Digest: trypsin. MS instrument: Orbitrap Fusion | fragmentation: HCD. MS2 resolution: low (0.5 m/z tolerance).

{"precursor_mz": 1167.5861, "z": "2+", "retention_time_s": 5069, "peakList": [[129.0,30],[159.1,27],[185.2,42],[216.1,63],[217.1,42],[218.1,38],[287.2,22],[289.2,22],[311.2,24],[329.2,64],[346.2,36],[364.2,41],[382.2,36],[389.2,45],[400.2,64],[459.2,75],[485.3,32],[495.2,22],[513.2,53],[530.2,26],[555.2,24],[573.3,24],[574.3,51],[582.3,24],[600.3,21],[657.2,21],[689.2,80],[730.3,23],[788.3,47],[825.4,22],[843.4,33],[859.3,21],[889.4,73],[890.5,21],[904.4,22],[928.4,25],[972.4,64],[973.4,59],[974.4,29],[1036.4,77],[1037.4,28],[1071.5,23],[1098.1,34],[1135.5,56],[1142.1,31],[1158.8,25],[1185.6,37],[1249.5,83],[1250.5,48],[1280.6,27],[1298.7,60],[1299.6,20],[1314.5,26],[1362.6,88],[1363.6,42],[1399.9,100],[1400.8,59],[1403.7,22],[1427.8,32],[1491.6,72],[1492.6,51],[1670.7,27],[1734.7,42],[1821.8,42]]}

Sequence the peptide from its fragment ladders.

The 2+ precursor at m/z 1167.5861 corresponds to a neutral mass of 2333.158 Da.

The y ions, taken from the C-terminus, build up from water plus a proton (19.018):
y 346.2: +327.2 = a gap of unknown composition
y 459.2: +113.0 = L/I
y 574.3: +115.1 = D
y 689.2: +114.9 = D
y 788.3: +99.1 = V
y 889.4: +101.1 = T
y 1036.4: +147.0 = perhaps F, or M(+15.99)
y 1135.5: +99.1 = V
y 1249.5: +114.0 = N
y 1362.6: +113.1 = L/I
y 1491.6: +129.0 = E
y 1734.7: +243.1 = a gap consistent with D + K/Q, or E + N, or G + W, or R + S
y 1821.8: +87.1 = S
Delta (MH+ - last y): 512.4 = a gap of unknown composition

b-ion ladder, read starting at the N-terminus, from a single proton (1.007):
b2 185.2: +184.2 = a gap consistent with A + L/I, or P + S
b4 400.2: +215.0 = a gap consistent with K/Q + S, or N + T
b5 513.2: +113.0 = L/I
b6 600.3: +87.1 = S
b7 657.2: +56.9 = G
b8 843.4: +186.2 = W
b9 972.4: +129.0 = E
b 1298.7: +326.3 = perhaps Y + Y

That gives <184.2><215.0>LSGWELNV<147.0>TVDDL<327.2>; these steps do not settle the rest. L is written for L/I.

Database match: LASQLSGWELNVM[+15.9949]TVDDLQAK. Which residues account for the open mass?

184.2 Da is LA, whose residues add up to 184.121.
215.0 Da is SQ, whose residues add up to 215.091.
147.0 Da is M[+15.9949], whose residues add up to 147.035.
327.2 Da is QAK, whose residues add up to 327.191.
Whole peptide: calculated 2333.157 Da, measured 2333.158.

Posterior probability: 0.99
Marked peaks: 129.0 -> y(1)-H2O; 159.1 -> W immonium; 185.2 -> b(2); 346.2 -> y(3); 382.2 -> b(4)-H2O; 400.2 -> b(4); 459.2 -> y(4); 495.2 -> b(5)-H2O; 513.2 -> b(5); 574.3 -> y(5); 582.3 -> b(6)-H2O; 600.3 -> b(6); 657.2 -> b(7); 689.2 -> y(6); 788.3 -> y(7); 825.4 -> b(8)-H2O; 843.4 -> b(8); 889.4 -> y(8); 890.5 -> y(8) isotope; 972.4 -> b(9); 1036.4 -> y(9); 1037.4 -> y(9) isotope; 1135.5 -> y(10); 1158.8 -> p-H2O++; 1249.5 -> y(11); 1250.5 -> y(11) isotope; 1280.6 -> b(12)-H2O; 1298.7 -> b(12); 1299.6 -> b(12) isotope; 1362.6 -> y(12); 1363.6 -> y(12) isotope; 1491.6 -> y(13); 1492.6 -> y(13) isotope; 1734.7 -> y(15); 1821.8 -> y(16)